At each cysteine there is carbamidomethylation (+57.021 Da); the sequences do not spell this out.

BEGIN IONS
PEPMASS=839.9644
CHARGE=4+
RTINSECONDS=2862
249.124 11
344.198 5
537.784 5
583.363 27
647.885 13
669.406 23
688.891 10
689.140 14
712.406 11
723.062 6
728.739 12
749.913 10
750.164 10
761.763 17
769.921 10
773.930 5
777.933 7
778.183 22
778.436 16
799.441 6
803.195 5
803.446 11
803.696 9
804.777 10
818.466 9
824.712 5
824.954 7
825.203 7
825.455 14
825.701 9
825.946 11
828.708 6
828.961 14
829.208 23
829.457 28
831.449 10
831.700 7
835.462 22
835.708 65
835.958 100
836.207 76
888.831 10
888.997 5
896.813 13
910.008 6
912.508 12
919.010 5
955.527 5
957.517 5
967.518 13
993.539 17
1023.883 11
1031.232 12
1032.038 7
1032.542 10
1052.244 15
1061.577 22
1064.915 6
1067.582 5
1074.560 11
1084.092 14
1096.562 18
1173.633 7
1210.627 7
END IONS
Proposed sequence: FTINEALREVPGVHVRDEEGLGIRPNIGIR
Confidence: strong, 90%
Other possibilities: -
Modified residues: none; Formula: C147H242N46O44; Monoisotopic mass: 3355.8113 Da; Matched intensity: 67%; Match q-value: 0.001; Observed mass: 3355.828 Da; Order taken from the database: I3-R8, P11-R16, G20-R24, P25-G28
Explained peaks: 669.406 y6; 583.363 y11^2; 647.885 y12^2; 712.406 y13^2; 769.921 y14^2; 728.739 y20^3; 761.763 y21^3; 804.777 y22^3; 777.933 y28^4; 803.195 y29^4; 249.124 b2; 1074.560 b9; 537.784 b9^2; 1173.633 b10; 910.008 b16^2; 967.518 b17^2; 1032.038 b18^2; 1096.562 b19^2; 896.813 b24^3; 1023.883 b28^3; 1061.577 b29^3; 888.997 y16-17^2; 957.517 y17-17^2; 1084.092 y20-17^2; 344.198 b3-18; 835.462 precursor-18^4; 835.708 precursor-17^4; 778.183 y28^4 13C; 778.436 y28^4 13C2; 803.446 y29^4 13C; 803.696 y29^4 13C2; 835.958 precursor-17^4 13C; 836.207 precursor-17^4 13C2; 1032.542 b18^2 13C

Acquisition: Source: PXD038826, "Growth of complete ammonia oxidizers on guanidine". Species sampled: Candidatus Nitrospira inopinata. Peptides were produced with trypsin as the protease. Instrument used: Q Exactive HF. Fragmentation used: HCD.